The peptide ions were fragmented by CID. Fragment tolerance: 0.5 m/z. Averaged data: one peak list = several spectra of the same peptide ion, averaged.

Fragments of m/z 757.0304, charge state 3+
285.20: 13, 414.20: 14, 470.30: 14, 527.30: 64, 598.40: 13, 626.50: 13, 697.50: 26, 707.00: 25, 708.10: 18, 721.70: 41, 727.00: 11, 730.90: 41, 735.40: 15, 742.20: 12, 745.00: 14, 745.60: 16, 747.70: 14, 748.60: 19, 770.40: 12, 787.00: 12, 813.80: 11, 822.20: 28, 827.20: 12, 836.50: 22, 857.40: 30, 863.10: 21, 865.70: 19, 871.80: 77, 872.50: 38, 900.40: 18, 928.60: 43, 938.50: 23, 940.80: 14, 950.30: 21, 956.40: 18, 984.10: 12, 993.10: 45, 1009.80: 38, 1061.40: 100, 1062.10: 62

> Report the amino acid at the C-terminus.
E, that is, glutamate.

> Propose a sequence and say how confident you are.
SLAVVQGDSVNGGDLC[Carbamidomethyl]AVLEHE
Certainty: 99%

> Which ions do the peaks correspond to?
285.20 = y2, 414.20 = y3, 470.30 = b5, 527.30 = y4, 598.40 = b6, 626.50 = y5, 697.50 = y6, 707.00 = y13^2 or b15^2, 770.40 = b8, 787.00 = b16^2, 836.50 = y16^2, 857.40 = y7 or b9, 863.10 = b18-H2O^2, 871.80 = b18^2, 900.40 = y17^2, 928.60 = b19^2, 938.50 = b10-H2O, 950.30 = y18^2, 956.40 = b10, 984.10 = b20-H2O^2, 993.10 = b20^2, 1061.40 = b21^2

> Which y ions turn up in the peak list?
y2, y3, y4, y5, y6, y16, y17 and y18.

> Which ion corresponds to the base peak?
The m/z 1061.40 peak is b21^2, meaning the first 21 residues (SLAVVQGDSVNGGDLCAVLEH), charge 2+.